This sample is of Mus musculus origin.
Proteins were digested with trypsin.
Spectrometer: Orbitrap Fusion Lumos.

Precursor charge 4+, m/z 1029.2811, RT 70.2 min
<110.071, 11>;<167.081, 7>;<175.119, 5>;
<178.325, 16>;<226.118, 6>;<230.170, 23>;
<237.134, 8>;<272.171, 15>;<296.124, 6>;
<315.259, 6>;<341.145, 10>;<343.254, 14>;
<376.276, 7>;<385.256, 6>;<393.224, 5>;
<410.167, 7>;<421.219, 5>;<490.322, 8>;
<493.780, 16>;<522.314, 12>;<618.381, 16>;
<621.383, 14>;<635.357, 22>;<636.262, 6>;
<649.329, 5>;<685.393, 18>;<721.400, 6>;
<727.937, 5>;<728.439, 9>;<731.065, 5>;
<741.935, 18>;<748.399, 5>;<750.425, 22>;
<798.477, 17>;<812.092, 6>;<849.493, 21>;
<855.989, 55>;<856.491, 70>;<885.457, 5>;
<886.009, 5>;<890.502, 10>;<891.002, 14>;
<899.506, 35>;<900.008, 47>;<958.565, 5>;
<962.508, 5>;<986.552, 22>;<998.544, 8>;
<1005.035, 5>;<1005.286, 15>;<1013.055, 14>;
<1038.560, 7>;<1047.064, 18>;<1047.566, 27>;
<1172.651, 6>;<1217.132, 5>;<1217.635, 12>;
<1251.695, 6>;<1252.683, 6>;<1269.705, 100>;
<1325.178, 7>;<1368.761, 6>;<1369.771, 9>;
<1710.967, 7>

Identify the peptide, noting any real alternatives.
[TMT6plex]-LFQPSRPSLNLLDSPES[Phospho]PQDSQVPSVHVEVHLPR
Confidence: strong, 85%
Alternatives: [TMT6plex]-LFQPSRPSLNLLDS[Phospho]PESPQDSQVPSVHVEVHLPR (very weak, 10%)
The doubt is over which residue is modified.

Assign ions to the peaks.
110.07 → imm. H
175.12 → y1
226.12 → internal QP
230.17 → intact tag
237.13 → internal VH
272.17 → y2
315.26 → a1
341.15 → internal PQD
343.25 → b1
385.26 → y3
421.22 → internal PSVH
490.32 → b2
493.78 → y8(2+)
522.31 → y4
618.38 → b3
621.38 → y5
635.36 → y11(2+)
649.33 → internal PSVHVE
685.39 → b10(2+)
741.94 → b11(2+)
750.43 → y6
798.48 → b12(2+)
849.49 → y7
855.99 → b13(2+)
856.49 → b13(2+) 13C
890.50 → b14-18(2+)
891.00 → b14-18(2+) 13C
899.51 → b14(2+)
900.01 → b14(2+) 13C
958.57 → b6
962.51 → y17(2+)
986.55 → y8
1047.06 → b17-98(2+)
1047.57 → b17-98(2+) 13C
1172.65 → y10
1217.13 → b20-98(2+)
1217.64 → b20-98(2+) 13C
1251.70 → y11-18
1252.68 → y11-17
1269.71 → y11
1369.77 → b10
1710.97 → b13

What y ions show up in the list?
y1, y2, y3, y4, y5, y6, y7, y8, y10, y11 and y17.

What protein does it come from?
Phosphorylase b kinase regulatory subunit alpha, skeletal muscle isoform (Phka1, P18826), residues 723 to 756.